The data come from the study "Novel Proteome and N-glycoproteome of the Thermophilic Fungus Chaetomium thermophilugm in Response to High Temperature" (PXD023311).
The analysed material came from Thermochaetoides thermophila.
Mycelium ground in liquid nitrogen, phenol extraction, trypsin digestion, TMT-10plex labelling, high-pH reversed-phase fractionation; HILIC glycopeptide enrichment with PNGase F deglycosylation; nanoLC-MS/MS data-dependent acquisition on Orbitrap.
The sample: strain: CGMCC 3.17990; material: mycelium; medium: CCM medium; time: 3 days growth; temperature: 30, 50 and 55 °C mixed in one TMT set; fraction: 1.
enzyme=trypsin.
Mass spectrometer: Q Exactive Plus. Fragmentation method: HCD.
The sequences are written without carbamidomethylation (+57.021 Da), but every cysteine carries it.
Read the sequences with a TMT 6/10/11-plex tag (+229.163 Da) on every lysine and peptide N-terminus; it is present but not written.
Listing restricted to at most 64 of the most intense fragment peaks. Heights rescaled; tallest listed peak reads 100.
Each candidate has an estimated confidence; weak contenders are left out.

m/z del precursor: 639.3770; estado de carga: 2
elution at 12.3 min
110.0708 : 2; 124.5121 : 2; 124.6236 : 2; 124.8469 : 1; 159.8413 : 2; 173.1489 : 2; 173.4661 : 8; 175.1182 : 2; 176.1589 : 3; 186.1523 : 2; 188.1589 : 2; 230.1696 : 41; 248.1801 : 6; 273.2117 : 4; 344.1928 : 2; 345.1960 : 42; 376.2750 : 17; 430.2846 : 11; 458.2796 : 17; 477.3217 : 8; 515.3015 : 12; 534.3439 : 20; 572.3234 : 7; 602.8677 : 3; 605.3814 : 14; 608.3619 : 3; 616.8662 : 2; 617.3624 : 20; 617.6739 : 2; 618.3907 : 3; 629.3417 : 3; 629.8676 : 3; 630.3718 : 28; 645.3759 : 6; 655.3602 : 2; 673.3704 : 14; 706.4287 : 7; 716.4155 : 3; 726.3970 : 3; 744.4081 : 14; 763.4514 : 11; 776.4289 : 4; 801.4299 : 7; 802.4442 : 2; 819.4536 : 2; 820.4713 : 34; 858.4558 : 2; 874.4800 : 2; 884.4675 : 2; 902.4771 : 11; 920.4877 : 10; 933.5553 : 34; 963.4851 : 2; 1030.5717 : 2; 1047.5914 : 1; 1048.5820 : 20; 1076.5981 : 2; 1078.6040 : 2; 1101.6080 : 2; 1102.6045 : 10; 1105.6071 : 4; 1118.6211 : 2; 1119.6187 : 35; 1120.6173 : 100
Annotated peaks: 376.2750 y1 +K, 477.3217 y2 +T, 534.3439 y3 +G, 605.3814 y4 +A, 706.4287 y5 +T, 763.4514 y6 +G, 820.4713 y7 +G, 933.5553 y8 +L, 345.1960 b1 +D, 458.2796 b2 +L, 515.3015 b3 +G, 572.3234 b4 +G, 673.3704 b5 +T, 744.4081 b6 +A, 801.4299 b7 +G, 902.4771 b8 +T, 655.3602 b5-H2O, 726.3970 b6-H2O, 884.4675 b8-H2O, 430.2846 a2, 645.3759 a5, 716.4155 a6, 874.4800 a8, 630.3718 precursor-H2O 2+, 230.1696 tag ion
Best hit: DLGGTAGTK
Estimated probability: 0.99
Mods: only the fixed ones | Molecular formula: C49[13C]8H98N12[15N]2O18 | Theoretical neutral mass: 1276.7393 Da | Error: +0.1 ppm | Matched intensity: 57% | Bonds covered: 8 of 8 | Residues the ladder does not order: none